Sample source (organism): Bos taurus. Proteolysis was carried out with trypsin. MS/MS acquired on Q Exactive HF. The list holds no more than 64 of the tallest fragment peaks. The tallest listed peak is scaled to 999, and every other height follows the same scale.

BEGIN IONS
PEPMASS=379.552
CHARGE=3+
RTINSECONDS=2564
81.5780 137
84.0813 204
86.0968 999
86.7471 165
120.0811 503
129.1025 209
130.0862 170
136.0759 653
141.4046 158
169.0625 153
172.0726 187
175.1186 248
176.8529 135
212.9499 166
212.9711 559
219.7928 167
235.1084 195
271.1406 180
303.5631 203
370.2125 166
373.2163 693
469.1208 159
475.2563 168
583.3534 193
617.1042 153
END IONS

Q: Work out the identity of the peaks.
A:
y1+ +R 175.12
y3+ +PT 373.22
y5+ +PL 583.35
b2+ +GN 172.07
b3+ +V 271.14
b4+ +V 370.21
imm. L/I 86.10

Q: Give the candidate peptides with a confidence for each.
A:
#1 GNVVPSPLPTR (99%)

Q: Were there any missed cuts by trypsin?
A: Zero missed sites.